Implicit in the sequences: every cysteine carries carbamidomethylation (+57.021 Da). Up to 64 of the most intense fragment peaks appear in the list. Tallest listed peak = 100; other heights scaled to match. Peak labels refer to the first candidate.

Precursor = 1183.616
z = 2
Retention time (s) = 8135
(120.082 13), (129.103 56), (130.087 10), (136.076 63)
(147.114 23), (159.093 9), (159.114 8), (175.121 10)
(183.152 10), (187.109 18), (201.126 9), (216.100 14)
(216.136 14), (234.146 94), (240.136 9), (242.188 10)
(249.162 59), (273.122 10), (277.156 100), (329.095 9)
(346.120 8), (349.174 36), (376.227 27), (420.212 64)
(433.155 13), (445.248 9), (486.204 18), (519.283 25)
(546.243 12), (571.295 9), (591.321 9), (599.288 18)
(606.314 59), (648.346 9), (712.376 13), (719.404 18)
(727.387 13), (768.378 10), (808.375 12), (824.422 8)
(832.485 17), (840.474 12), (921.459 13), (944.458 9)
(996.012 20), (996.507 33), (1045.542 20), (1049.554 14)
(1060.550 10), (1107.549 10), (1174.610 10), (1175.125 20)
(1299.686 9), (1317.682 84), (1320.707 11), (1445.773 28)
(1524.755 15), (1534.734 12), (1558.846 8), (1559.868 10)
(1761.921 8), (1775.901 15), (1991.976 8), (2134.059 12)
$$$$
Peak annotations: y1-H2O (129.10) | y1-NH3 (130.09) | Imm-Y (136.08) | y1 (147.11) | internal VS-CO (159.11) | internal VS (187.11) | internal LS (201.13) | internal SQ (216.10) | y2-H2O (216.14) | y2 (234.15) | internal IK (242.19) | a2 (249.16) | internal SQG (273.12) | b2 (277.16) | internal QGC (346.12) | y3 (349.17) | b3 (376.23) | y4 (420.21) | internal SQGC (433.16) | b4-H2O (445.25) | internal PLCD (486.20) | y5 (519.28) | b5 (591.32) | internal PLCDL (599.29) | y6 (606.31) | b6 (648.35) | internal PLCDLL (712.38) | y7 (719.40) | b7 (808.38) | b14 2+ (824.42) | y8 (832.49) | b8 (921.46) | y18 2+ (996.01) | y18 2+ isotope (996.51) | y19 2+ (1045.54) | b9 (1049.55) | y10 (1107.55) | precursor-H2O 2+ (1174.61) | y12-H2O (1299.69) | y12 (1317.68) | y13 (1445.77) | b13 (1534.73) | y14 (1558.85) | y16 (1775.90)
Putative peptide: YLVSQGCIKPLCDLLSVADSK 99%
Mods: only the fixed ones
Formula: C103H172N26O33S2
Calculated monoisotopic mass: 2365.2022 Da
Share of listed intensity explained: 84%
Bonds covered: 16 of 20
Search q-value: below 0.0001
Protein: Importin subunit alpha (CAALFM_C500150CA, A0A1D8PMU8)
Taxon: Candida albicans
Precursor neutral mass: 2365.217 Da

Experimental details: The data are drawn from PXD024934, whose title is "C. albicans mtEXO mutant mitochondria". The material is from Candida albicans. The sample: material: isolated mitochondria; extract: FASP trypsin digest. Protease for the digest: trypsin. Recorded with HCD fragmentation (instrument: LTQ Orbitrap Elite).